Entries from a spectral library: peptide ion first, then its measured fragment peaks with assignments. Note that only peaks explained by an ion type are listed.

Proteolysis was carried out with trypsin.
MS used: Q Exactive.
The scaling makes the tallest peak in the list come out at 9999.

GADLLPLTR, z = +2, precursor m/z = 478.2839
```
| 101.070 | 1760 | <a2>;
| 112.087 | 368 | <immonium R-17>;
| 129.066 | 1892 | <b2>;
| 158.092 | 457 | <y1-17>;
| 175.119 | 2834 | <y1>;
| 183.149 | 753 | <int. LP-28>;
| 201.124 | 1474 | <int. DL-28>;
| 211.144 | 599 | <int. LP>;
| 229.118 | 998 | <int. DL>;
| 244.093 | 4394 | <b3>;
| 259.141 | 434 | <y2-17>;
| 276.167 | 401 | <y2>;
| 312.191 | 401 | <int. PLT>;
| 329.182 | 1102 | <a4>;
| 357.177 | 947 | <b4>;
| 469.277 | 1217 | <prec-18(2+)>;
| 486.305 | 9999 | <y4>;
| 599.389 | 2573 | <y5>;
| 712.468 | 1518 | <y6>
```
Estimated probability: 99%

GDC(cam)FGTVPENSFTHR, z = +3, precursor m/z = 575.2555
```
| 120.080 | 655 | <immonium F>;
| 133.043 | 1317 | <immonium C(cam)>;
| 145.061 | 218 | <a2>;
| 173.056 | 346 | <b2>;
| 175.119 | 370 | <y1>;
| 199.108 | 629 | <int. PE-28>;
| 227.103 | 627 | <int. PE>;
| 288.135 | 469 | <int. FGT-18>;
| 306.145 | 360 | <int. FGT>;
| 312.178 | 219 | <y2>;
| 333.087 | 596 | <b3>;
| 413.227 | 491 | <y3>;
| 560.296 | 452 | <y4>;
| 647.327 | 815 | <y5>;
| 744.343 | 265 | <y6-17>;
| 761.371 | 2267 | <y6>;
| 873.387 | 204 | <y7-17>;
| 890.413 | 1487 | <y7>;
| 969.460 | 737 | <y8-18>;
| 970.441 | 728 | <y8-17>;
| 987.465 | 9999 | <y8>;
| 1086.535 | 373 | <y9>
```
Estimated probability: 99%

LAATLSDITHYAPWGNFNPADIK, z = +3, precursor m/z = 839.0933
```
| 185.129 | 4126 | <b2>;
| 256.166 | 759 | <b3>;
| 260.197 | 2159 | <y2>;
| 284.125 | 1820 | <int. PAD>;
| 339.203 | 1014 | <b4-18>;
| 357.213 | 963 | <b4>;
| 543.315 | 4233 | <y5>;
| 629.816 | 735 | <y11(2+)>;
| 657.356 | 1247 | <y6>;
| 716.316 | 1593 | <int. PWGNFN>;
| 804.428 | 893 | <y7>;
| 901.442 | 1570 | <y8-17>;
| 918.468 | 755 | <y8>;
| 975.491 | 3618 | <y9>;
| 1161.573 | 1249 | <y10>;
| 1186.616 | 922 | <b11>;
| 1241.604 | 735 | <y11-17>;
| 1257.652 | 1409 | <b12>;
| 1258.624 | 9999 | <y11>;
| 1329.659 | 4235 | <y12>;
| 1492.731 | 1479 | <y13>;
| 2331.132 | 1197 | <y21>
```
Estimated probability: 99%